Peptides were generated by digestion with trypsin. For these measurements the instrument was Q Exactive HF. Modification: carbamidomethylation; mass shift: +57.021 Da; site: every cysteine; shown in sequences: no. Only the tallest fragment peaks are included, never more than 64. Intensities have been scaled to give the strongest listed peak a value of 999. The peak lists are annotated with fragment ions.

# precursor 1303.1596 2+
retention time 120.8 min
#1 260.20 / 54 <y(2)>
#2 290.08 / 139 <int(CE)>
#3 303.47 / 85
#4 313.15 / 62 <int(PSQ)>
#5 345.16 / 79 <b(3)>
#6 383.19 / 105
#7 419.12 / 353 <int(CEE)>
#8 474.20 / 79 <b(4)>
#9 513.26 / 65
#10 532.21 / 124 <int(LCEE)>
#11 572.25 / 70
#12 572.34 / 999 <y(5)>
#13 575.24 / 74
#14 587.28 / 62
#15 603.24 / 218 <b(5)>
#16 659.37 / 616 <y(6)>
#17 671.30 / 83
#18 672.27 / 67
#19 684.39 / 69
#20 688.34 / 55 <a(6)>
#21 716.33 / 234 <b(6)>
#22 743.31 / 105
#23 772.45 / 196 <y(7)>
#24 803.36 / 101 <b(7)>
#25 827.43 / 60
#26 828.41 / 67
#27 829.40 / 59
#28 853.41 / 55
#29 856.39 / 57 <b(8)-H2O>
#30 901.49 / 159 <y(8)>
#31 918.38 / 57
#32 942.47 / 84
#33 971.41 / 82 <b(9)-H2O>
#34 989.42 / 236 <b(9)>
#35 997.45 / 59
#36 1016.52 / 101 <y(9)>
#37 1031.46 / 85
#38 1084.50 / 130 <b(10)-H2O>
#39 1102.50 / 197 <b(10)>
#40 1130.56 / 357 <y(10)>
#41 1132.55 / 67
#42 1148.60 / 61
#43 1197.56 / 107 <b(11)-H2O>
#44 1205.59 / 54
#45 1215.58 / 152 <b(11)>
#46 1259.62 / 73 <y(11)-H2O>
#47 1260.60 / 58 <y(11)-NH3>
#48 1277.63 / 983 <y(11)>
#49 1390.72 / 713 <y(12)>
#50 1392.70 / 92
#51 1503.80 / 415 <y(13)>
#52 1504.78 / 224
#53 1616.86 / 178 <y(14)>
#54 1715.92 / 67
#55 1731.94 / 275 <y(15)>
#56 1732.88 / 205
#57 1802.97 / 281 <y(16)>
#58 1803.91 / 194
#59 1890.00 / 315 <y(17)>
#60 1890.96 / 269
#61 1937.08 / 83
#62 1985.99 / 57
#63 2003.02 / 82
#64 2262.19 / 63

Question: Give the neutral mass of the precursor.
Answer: 2604.305 Da, which is the difference m/z − 1.00728 multiplied by 2.

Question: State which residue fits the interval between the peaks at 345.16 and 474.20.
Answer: Gap: 129.04 | Match: glutamate (E) | Residue mass: 129.04

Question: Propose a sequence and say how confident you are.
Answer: {"ALCEELSADLLIFNDELSPSQLK": 0.99}

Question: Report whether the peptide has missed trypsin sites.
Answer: Count: 0.

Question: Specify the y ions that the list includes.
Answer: y2, y5, y6, y7, y8, y9, y10, y11, y12, y13, y14, y15, y16 and y17.

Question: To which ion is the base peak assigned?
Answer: The ion y(5) accounts for m/z 572.34: the last 5 residues (PSQLK), charge 1+.